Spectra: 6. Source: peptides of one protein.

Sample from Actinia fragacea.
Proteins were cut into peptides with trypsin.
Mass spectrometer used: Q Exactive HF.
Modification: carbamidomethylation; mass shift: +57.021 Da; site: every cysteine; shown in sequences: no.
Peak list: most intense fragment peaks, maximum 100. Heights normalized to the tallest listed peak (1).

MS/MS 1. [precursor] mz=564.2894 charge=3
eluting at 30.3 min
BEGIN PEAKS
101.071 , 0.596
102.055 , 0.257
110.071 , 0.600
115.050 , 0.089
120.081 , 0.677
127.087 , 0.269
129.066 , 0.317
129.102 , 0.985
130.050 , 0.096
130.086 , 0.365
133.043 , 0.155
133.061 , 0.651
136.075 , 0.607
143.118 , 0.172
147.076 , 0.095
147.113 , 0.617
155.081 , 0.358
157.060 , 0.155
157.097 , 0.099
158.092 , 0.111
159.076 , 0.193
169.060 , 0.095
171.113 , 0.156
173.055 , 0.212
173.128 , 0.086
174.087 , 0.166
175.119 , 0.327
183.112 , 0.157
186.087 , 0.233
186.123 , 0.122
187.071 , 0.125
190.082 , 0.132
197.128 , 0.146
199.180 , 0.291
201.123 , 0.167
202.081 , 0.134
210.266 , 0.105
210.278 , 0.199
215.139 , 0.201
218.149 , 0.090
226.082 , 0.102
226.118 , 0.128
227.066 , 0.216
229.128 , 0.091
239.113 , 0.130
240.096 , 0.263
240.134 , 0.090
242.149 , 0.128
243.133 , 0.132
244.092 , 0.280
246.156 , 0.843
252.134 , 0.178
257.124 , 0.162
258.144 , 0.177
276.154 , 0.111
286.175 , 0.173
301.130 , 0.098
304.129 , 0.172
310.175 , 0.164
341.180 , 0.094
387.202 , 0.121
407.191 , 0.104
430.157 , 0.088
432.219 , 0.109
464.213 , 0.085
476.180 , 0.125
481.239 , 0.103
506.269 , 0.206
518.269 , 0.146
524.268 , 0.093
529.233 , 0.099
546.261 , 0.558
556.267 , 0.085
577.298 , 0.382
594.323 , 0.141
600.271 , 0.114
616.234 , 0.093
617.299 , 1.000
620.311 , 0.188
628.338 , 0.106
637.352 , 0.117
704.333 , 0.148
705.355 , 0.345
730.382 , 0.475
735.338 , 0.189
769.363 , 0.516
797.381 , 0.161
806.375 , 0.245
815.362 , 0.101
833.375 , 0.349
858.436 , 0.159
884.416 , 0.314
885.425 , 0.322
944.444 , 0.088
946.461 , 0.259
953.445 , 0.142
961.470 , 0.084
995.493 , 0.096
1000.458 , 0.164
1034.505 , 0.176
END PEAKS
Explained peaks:
- y1, 175.119
- y2, 246.156
- y4, 432.219
- y5, 546.261
- y6, 617.299
- y7, 730.382
- y8, 858.436
- b3, 407.191
- b4, 464.213
- b5, 577.298
- b6, 705.355
- b8, 961.470
- b8++, 481.239
- y1-NH3, 158.092
- y2-NH3, 229.128
- y5-NH3, 529.233
- y6-NH3, 600.271
- b8-NH3, 944.444
- int. ANA, 257.124
- imm(Q), 101.071
- imm(Y), 136.075
Candidate peptides:
1. KYDGLQQQLANADAR (0.99)

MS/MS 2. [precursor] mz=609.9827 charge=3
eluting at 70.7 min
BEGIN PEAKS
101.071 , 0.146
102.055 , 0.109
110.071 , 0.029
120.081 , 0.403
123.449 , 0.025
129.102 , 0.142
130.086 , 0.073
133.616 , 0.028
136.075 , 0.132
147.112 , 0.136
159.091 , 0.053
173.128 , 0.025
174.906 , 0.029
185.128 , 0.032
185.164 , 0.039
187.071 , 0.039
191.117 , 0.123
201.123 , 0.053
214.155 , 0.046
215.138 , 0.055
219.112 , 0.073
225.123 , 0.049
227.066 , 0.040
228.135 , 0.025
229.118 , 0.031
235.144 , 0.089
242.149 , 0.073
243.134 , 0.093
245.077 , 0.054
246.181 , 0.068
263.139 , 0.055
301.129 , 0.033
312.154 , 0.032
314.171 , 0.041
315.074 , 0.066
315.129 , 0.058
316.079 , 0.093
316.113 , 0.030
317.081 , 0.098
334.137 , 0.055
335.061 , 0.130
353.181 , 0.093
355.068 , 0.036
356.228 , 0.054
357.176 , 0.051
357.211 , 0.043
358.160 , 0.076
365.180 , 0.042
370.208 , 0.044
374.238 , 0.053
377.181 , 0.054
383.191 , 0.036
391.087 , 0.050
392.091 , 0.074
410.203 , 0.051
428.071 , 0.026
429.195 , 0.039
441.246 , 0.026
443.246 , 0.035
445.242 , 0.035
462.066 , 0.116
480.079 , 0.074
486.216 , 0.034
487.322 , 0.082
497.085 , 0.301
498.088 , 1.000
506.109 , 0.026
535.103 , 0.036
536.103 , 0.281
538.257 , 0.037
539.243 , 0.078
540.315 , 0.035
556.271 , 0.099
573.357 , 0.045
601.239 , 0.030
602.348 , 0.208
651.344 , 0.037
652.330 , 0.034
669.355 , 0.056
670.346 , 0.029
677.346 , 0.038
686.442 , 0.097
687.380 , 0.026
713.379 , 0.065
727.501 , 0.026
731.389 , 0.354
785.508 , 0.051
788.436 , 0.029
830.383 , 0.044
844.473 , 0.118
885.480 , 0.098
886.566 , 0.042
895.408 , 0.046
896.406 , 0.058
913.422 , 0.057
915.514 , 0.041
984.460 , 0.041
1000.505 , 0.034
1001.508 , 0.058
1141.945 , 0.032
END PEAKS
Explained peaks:
- y1, 147.112
- y2, 246.181
- y3, 374.238
- y4, 487.322
- y5, 602.348
- y6, 731.389
- y7, 844.473
- y8, 915.514
- b2, 242.149
- b3, 370.208
- b5, 556.271
- b6, 669.355
- b8, 913.422
- b9, 984.460
- y1-H2O, 129.102
- y1-NH3, 130.086
- y3-H2O, 356.228
- y3-NH3, 357.211
- y6-H2O, 713.379
- b2-NH3, 225.123
- b3-NH3, 353.181
- b4-NH3, 410.203
- b5-H2O, 538.257
- b5-NH3, 539.243
- b6-H2O, 651.344
- b6-NH3, 652.330
- b8-H2O, 895.408
- a1, 101.071
- a2, 214.155
- int. ALE, 314.171
- int. QGE, 315.129
- int. EDA, 316.113
- int. DIQ, 357.176
- int. LED, 358.160
- int. GELE, 429.195
- int. EDIQ, 486.216
- imm(E), 102.055
Candidate peptides:
1. QLQGELEDALEDIQVK (0.99)

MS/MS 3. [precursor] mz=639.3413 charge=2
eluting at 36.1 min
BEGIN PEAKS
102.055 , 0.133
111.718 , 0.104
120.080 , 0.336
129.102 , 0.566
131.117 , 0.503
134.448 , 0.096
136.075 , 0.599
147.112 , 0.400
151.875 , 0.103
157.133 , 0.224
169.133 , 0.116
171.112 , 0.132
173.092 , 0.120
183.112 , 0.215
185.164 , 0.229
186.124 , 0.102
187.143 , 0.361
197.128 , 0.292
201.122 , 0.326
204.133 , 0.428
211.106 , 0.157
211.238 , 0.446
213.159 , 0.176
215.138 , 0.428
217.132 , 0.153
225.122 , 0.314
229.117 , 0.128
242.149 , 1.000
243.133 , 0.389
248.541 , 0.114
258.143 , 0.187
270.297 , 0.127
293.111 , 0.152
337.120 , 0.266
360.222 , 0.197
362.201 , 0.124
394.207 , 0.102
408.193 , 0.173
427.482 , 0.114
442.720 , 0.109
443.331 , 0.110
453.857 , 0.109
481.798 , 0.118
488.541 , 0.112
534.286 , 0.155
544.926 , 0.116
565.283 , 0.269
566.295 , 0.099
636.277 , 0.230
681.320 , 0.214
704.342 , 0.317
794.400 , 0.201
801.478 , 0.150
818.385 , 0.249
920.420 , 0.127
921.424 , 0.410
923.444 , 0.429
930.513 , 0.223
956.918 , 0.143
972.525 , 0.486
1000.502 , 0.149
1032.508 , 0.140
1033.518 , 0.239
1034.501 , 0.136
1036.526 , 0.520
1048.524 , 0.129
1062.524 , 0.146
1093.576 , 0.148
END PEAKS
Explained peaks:
- y1, 147.112
- y3, 362.201
- y5, 534.286
- y6, 681.320
- y7, 794.400
- y8, 923.444
- y9, 1036.526
- b2, 242.149
- y1-H2O, 129.102
- y2-NH3, 258.143
- y9-CH4SO, 972.525
- b2-NH3, 225.122
- imm(E), 102.055
Candidate peptides:
1. LQLELM(+15.99)TASQK (0.99)

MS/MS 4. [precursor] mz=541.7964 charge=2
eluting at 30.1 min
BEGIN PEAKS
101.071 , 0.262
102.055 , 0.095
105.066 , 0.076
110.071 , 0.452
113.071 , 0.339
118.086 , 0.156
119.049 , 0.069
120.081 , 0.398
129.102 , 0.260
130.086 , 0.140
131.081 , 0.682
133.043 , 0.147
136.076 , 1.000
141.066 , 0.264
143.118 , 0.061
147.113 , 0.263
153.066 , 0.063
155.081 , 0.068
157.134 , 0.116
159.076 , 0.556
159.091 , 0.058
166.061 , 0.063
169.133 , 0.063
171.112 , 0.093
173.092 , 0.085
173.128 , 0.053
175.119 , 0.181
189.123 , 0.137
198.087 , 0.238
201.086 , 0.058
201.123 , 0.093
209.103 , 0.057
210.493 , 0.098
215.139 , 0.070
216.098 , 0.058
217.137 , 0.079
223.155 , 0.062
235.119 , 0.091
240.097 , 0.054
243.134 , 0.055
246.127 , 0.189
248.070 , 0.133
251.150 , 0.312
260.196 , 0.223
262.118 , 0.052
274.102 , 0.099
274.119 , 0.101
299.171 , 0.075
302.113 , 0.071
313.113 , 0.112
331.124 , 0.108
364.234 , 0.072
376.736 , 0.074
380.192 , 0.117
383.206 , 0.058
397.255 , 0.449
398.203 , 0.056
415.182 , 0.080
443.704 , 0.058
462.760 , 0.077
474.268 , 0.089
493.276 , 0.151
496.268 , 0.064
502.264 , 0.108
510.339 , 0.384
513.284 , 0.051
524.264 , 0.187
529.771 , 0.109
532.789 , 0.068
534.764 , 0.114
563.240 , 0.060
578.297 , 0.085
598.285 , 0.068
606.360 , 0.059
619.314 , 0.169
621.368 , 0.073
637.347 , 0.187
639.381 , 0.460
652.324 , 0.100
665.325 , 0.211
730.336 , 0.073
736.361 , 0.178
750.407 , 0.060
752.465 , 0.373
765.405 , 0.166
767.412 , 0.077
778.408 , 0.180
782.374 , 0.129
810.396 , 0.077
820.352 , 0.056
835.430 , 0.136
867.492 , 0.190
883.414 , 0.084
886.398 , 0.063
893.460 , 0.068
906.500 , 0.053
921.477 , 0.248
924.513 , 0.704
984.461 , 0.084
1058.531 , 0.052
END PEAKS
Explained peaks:
- y1, 147.113
- y2, 260.196
- y3, 397.255
- y4, 510.339
- y5, 639.381
- y6, 752.465
- y6++, 376.736
- y7, 867.492
- y8, 924.513
- y8++, 462.760
- y9++, 513.284
- b2, 159.076
- b3, 216.098
- b4, 331.124
- y1-H2O, 129.102
- y1-NH3, 130.086
- y5-H2O, 621.368
- y8-H2O, 906.500
- b2-H2O, 141.066
- b3-H2O, 198.087
- b4-H2O, 313.113
- a2, 131.081
- p-H2O++, 532.789
- int. TGD, 274.102
- int. IHL, 364.234
- int. EIH, 380.192
- int. GDLE, 415.182
- int. LEIH, 493.276
- imm(E), 102.055
- imm(H), 110.071
Candidate peptides:
1. GTGDLEIHLK (0.99)

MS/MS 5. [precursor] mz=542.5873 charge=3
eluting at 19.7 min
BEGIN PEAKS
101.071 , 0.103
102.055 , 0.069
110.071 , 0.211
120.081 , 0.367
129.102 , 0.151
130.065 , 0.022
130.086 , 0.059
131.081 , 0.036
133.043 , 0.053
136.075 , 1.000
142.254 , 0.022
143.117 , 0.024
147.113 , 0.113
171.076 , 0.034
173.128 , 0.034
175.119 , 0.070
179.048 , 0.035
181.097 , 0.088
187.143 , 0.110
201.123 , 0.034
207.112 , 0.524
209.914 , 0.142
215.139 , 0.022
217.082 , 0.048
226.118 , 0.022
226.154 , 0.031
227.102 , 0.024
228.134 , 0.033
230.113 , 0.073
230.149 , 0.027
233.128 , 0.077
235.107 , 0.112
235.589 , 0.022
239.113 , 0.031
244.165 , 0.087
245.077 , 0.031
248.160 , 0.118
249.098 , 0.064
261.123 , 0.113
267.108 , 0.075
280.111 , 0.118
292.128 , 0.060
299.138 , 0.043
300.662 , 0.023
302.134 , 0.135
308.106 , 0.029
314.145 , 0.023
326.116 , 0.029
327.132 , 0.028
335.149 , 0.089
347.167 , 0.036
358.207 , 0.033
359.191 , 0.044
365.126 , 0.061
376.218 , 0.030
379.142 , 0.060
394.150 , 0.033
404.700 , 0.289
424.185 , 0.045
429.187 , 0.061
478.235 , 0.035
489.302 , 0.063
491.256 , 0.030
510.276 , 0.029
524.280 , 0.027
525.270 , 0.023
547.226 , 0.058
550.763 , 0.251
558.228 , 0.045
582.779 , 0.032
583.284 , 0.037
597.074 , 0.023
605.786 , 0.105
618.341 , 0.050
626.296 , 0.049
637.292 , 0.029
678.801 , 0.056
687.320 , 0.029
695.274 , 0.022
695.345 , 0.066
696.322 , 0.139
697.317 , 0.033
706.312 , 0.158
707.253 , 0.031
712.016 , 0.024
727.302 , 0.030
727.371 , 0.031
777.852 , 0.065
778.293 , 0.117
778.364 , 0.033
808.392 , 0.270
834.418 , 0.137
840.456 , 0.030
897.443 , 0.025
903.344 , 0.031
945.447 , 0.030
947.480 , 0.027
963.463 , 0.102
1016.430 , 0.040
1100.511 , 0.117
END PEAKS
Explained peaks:
- y1, 147.113
- y2, 248.160
- y3, 376.218
- y4, 489.302
- y5, 618.341
- y7, 834.418
- y8, 963.463
- y9, 1100.511
- y9++, 550.763
- y11++, 696.322
- y12++, 777.852
- b2, 235.107
- y1-H2O, 129.102
- y1-NH3, 130.086
- y2-H2O, 230.149
- y3-H2O, 358.207
- y3-NH3, 359.191
- y8-H2O, 945.447
- y10-H2O++, 605.786
- y11-H2O++, 687.320
- a2, 207.112
- int. ES, 217.082
- int. QT, 230.113
- int. HE-CO, 239.113
- int. HE-H2O, 249.098
- int. HE, 267.108
- int. YQ, 292.128
- int. YY-CO, 299.138
- int. YY, 327.132
- int. YQH, 429.187
- int. YQHE, 558.228
- imm(Q), 101.071
- imm(E), 102.055
- imm(H), 110.071
- imm(Y), 136.075
Candidate peptides:
1. AYYQHESEELQTK (0.99)

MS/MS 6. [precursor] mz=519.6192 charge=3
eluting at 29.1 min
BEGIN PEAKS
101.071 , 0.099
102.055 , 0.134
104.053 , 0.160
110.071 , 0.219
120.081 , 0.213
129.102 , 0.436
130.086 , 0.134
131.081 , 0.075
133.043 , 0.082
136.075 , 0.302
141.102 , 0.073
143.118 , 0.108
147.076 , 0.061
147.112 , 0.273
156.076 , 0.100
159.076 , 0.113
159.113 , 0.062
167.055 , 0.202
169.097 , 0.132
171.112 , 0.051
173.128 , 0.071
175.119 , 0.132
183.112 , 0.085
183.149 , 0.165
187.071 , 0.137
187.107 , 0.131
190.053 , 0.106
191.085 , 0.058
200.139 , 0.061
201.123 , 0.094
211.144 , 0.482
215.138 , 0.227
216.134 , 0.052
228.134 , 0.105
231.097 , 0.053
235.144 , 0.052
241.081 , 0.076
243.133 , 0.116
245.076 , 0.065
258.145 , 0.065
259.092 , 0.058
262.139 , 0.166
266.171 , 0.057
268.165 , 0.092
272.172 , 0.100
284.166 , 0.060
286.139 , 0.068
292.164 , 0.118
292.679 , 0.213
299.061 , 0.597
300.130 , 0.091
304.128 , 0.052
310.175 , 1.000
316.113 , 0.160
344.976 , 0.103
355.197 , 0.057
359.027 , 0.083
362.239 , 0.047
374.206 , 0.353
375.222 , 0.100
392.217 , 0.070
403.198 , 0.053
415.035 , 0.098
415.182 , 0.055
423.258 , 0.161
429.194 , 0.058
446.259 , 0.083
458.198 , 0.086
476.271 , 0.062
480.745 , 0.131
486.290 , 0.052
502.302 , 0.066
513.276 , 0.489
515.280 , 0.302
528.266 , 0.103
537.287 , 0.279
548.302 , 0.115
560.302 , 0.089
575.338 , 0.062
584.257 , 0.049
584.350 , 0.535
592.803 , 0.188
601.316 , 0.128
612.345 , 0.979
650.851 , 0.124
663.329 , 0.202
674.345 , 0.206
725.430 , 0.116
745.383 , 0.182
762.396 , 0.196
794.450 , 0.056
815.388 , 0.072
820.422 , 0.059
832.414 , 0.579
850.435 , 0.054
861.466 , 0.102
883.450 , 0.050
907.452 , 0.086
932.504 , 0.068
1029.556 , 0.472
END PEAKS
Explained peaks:
- y1, 147.112
- y2, 262.139
- y3, 375.222
- y4, 446.259
- y5, 560.302
- y6, 674.345
- y7, 745.383
- y8, 832.414
- b4, 513.276
- b5, 612.345
- b6, 725.430
- y1-H2O, 129.102
- y1-NH3, 130.086
- y8-NH3, 815.388
- b7-H2O, 794.450
- a5, 584.350
- int. ANN, 300.130
- imm(E), 102.055
Candidate peptides:
1. LRENVLSANNALDK (0.99)

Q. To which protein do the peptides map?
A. Major antigen-like (LOC116302483, A0A6P8IMP2, Actinia tenebrosa).